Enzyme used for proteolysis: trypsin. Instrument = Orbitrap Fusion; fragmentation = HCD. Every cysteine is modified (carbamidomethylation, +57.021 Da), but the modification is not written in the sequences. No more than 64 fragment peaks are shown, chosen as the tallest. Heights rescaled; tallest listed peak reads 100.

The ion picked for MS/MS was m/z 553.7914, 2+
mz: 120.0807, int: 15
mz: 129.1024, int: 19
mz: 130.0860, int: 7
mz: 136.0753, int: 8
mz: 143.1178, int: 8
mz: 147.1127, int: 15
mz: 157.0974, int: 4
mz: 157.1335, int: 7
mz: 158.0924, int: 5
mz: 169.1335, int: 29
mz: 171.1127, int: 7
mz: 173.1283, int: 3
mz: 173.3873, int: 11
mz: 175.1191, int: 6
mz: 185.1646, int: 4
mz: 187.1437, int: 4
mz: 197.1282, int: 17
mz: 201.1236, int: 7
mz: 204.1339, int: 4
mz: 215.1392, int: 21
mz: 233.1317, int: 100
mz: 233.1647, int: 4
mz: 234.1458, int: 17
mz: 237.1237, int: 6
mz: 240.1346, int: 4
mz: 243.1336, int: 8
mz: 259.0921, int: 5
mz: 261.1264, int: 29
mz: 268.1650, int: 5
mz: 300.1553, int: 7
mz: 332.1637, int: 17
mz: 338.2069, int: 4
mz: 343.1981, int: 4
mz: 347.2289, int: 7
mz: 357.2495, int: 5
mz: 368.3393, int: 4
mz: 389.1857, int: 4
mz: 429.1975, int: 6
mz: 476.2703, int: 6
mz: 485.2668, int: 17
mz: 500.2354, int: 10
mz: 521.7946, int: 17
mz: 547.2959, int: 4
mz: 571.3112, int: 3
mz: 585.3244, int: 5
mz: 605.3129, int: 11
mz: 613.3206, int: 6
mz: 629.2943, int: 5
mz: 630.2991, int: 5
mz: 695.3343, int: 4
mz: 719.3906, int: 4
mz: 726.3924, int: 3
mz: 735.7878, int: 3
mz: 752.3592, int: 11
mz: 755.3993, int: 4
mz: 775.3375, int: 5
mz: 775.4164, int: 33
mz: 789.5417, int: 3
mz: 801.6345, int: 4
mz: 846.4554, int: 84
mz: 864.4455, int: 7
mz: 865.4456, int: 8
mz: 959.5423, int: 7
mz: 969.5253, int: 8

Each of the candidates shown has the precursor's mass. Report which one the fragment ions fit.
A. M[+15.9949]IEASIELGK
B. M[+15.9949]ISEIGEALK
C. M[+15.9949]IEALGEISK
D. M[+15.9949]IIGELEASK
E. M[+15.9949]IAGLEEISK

Candidate E, M[+15.9949]IAGLEEISK.

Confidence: 99%
Ion assignments: 129.1024 is y1-H2O; 130.0860 is y1-NH3; 143.1178 is internal GL-CO; 147.1127 is y1; 171.1127 is internal GL; 173.1283 is internal IS-CO; 197.1282 is b2-CH4SO; 201.1236 is internal IS; 215.1392 is internal LE-CO; 233.1317 is a2; 234.1458 is y2; 243.1336 is internal LE; 259.0921 is internal EE; 261.1264 is b2; 268.1650 is b3-CH4SO; 300.1553 is internal GLE; 332.1637 is b3; 347.2289 is y3; 389.1857 is b4; 429.1975 is internal GLEE; 476.2703 is y4; 521.7946 is precursor-CH4SO++; 605.3129 is y5; 775.4164 is y7; 846.4554 is y8; 959.5423 is y9